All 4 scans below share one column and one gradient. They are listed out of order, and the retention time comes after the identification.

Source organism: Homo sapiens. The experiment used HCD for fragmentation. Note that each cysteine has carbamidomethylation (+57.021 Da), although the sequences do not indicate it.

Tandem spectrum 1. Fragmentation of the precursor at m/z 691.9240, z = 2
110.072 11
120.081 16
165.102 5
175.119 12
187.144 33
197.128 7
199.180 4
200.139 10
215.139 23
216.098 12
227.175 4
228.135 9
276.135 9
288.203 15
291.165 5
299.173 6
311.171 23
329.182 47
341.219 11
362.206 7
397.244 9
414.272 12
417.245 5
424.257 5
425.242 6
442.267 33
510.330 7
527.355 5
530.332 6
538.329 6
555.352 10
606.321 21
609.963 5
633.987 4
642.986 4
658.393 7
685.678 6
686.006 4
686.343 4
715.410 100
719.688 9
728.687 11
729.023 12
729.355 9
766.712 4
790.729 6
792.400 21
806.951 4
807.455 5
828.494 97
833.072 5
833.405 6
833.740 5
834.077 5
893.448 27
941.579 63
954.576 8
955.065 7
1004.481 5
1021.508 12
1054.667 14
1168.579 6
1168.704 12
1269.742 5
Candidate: ITNLLIGQIELR
Posterior probability: 0.99
Ions assigned:
y(1) 175.119
a(2) 187.144
b(2)-18 197.128
int LL-28 199.180
int NL-28 200.139
b(2) 215.139
int TN 216.098
int LL 227.175
int NL 228.135
y(2) 288.203
int IGQ 299.173
b(3)-18 311.171
b(3) 329.182
int NLL 341.219
a(4) 414.272
y(3) 417.245
b(4)-18 424.257
b(4)-17 425.242
b(4) 442.267
a(5) 527.355
y(4) 530.332
b(5)-17 538.329
b(5) 555.352
y(5) 658.393
y(6) 715.410
y(7) 828.494
y(8) 941.579
y(9) 1054.667
y(10) 1168.704
y(11) 1269.742
Further peaks fit a co-eluting peptide: TLFQTWGSSISR, 2+, precursor 691.86. Ions: b(3) 362.206, y(6) 606.321, y(7) 792.400, y(8) 893.448, y(9) 1021.508, y(10) 1168.579
RT (min): 58.9

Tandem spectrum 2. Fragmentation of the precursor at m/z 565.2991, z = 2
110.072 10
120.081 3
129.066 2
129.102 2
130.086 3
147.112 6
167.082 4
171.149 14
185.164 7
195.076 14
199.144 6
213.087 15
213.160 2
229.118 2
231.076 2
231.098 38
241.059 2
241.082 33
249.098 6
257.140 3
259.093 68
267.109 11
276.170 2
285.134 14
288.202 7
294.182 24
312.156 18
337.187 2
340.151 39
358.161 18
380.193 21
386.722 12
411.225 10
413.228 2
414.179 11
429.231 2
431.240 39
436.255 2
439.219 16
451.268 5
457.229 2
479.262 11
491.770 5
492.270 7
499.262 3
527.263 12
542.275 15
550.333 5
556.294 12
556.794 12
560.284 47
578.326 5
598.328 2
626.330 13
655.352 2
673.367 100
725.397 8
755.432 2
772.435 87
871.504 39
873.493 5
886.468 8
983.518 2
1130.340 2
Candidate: EEVVIEHFK
Posterior probability: 0.99
Ions assigned:
immonium H 110.072
immonium F 120.081
y(1)-18 129.102
y(1)-17 130.086
y(1) 147.112
int VV-28 171.149
int VI-28 185.164
int VV 199.144
int VI 213.160
int EV 229.118
a(2) 231.098
b(2)-18 241.082
int EH-18 249.098
int HF-28 257.140
b(2) 259.093
int EH 267.109
y(2)-18 276.170
int HF 285.134
y(2) 294.182
y(5)^2+ 337.187
b(3)-18 340.151
b(3) 358.161
int IEH 380.193
y(6)^2+ 386.722
y(3)-18 413.228
int EHF 414.179
a(4) 429.231
y(3) 431.240
y(7)^2+ 436.255
b(4)-18 439.219
b(4) 457.229
int VIEH 479.262
y(8)-18^2+ 491.770
int IEHF 527.263
y(4)-18 542.275
precursor-18^2+ 556.294
precursor-18^2+ isotope 556.794
y(4) 560.284
y(5)-18 655.352
y(5) 673.367
y(6) 772.435
y(7) 871.504
y(8)-17 983.518
RT (min): 39.9

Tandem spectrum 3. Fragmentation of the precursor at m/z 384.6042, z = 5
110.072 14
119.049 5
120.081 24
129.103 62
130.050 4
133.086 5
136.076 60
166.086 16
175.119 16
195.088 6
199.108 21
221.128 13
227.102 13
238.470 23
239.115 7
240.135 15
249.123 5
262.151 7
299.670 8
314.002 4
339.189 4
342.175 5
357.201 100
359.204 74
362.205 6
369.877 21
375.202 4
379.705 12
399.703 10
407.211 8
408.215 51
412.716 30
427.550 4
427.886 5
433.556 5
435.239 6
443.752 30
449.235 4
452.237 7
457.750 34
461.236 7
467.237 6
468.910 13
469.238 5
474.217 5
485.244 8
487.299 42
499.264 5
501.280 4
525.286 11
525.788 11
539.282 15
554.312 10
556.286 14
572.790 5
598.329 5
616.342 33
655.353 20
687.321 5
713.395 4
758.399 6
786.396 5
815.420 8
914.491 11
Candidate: KMFITHGVYEPEKPSR
Posterior probability: 0.99
Ions assigned:
immonium H 110.072
immonium F 120.081
immonium Y 136.076
y(1) 175.119
int HG 195.088
int EP-28 199.108
int EP 227.102
y(6)^3+ 238.470
int TH 239.115
y(2) 262.151
y(5)-18^2+ 299.670
y(3)-17 342.175
y(6)^2+ 357.201
y(3) 359.204
b(6)^2+ 379.705
b(7)-17^2+ 399.703
b(3) 407.211
b(7)^2+ 408.215
y(7)-18^2+ 412.716
y(11)^3+ 433.556
b(8)-17^2+ 449.235
b(8)^2+ 457.750
y(12)^3+ 467.237
y(4) 487.299
b(9)^2+ 539.282
y(10)-17^2+ 572.790
y(5)-18 598.329
y(5) 616.342
y(6) 713.395
b(6) 758.399
b(7) 815.420
b(8) 914.491
Further peaks fit a co-eluting peptide: VM(+15.99)TFVGHASGK, 3+, precursor 383.86. Ions: y(4) 362.205, y(5) 499.264, y(6) 556.286, y(7) 655.353
RT (min): 33.3

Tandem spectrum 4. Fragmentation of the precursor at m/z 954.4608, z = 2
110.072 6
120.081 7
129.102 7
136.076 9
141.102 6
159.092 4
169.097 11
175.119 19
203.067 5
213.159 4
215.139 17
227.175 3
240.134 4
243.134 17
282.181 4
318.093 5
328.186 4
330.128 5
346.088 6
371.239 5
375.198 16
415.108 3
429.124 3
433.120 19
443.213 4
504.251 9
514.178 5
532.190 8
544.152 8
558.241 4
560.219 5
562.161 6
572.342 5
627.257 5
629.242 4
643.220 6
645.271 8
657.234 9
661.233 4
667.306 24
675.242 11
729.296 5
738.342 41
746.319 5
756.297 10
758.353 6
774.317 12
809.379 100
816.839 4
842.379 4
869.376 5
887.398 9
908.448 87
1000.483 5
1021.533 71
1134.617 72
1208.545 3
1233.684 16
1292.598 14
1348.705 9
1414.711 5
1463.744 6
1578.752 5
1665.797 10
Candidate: LESDDDVLLVAAYEAER
Posterior probability: 0.90
Ions assigned:
immonium Y 136.076
y(1) 175.119
int SD 203.067
int VL 213.159
a(2) 215.139
int LL 227.175
b(2) 243.134
int SDD 318.093
int DVL 328.186
int DDV 330.128
int DDD 346.088
y(3) 375.198
int SDDD 433.120
int DDVL 443.213
b(5) 560.219
b(6)-18 657.234
y(5) 667.306
b(6) 675.242
y(6) 738.342
a(7) 746.319
b(7) 774.317
y(7) 809.379
b(8) 887.398
y(8) 908.448
b(9) 1000.483
y(9) 1021.533
y(10) 1134.617
y(11) 1233.684
y(12) 1348.705
y(13) 1463.744
y(14) 1578.752
y(15) 1665.797
RT (min): 58.6